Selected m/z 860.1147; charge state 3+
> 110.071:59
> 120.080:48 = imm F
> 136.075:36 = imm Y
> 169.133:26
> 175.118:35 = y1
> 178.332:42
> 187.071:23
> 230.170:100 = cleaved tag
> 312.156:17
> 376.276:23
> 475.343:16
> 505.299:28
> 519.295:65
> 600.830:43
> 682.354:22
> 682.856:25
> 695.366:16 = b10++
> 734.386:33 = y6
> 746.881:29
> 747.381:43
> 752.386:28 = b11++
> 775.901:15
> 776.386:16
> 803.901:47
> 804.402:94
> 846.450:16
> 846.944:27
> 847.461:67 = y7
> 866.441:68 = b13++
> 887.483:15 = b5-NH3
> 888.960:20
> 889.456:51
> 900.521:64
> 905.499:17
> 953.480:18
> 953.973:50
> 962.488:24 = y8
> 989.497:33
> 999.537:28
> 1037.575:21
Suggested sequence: (tmt)-ELRFEIGEGENLDLPYGLER
Confidence: probable
Mods: a TMT 6/10/11-plex tag on the N-terminus | Formula: C112[13C]4H181N28[15N]O37 | Monoisotopic mass: 2577.3278 Da | Error: -2.1 ppm | Organism: Homo sapiens | Measured neutral mass: 2577.322 Da

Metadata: Species: Homo sapiens. Sample details: material: cultured cells. The sample was digested using trypsin. Fragmentation by HCD; spectra measured on Orbitrap Fusion Lumos.